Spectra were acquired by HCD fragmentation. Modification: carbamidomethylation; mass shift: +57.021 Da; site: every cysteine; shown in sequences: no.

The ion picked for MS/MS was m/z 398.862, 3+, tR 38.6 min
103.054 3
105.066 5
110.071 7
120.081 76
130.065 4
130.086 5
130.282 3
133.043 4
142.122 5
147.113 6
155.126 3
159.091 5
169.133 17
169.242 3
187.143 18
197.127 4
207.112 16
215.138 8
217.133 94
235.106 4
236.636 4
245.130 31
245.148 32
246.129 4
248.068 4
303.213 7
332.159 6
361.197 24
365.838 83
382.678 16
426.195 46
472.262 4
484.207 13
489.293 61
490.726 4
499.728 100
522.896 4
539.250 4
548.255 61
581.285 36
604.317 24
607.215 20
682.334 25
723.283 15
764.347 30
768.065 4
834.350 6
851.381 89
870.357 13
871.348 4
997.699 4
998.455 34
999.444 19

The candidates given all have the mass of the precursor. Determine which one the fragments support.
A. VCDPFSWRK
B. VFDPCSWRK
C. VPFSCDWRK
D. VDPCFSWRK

Candidate C: VPFSCDWRK.

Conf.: 99%
Fragment annotation: 120.081: imm(F); 130.086: y1-NH3+; 133.043: imm(C(cam)); 147.113: y1+; 159.091: imm(W); 169.133: a2+; 197.127: b2+; 207.112: int FS-CO; 217.133: int PF-CO; 235.106: int FS; 236.636: y3-NH3++; 245.130: int PF; 245.148: y3++; 248.068: int SC; 303.213: y2+; 332.159: int PFS; 365.838: y8+++; 382.678: y5++; 426.195: y6++; 472.262: y3-NH3+; 489.293: y3+; 490.726: y7-H2O++; 499.728: y7++; 539.250: y8-H2O++; 548.255: y8++; 604.317: y4+; 607.215: int PFSCD; 764.347: y5+; 834.350: y6-NH3+; 851.381: y6+; 998.455: y7+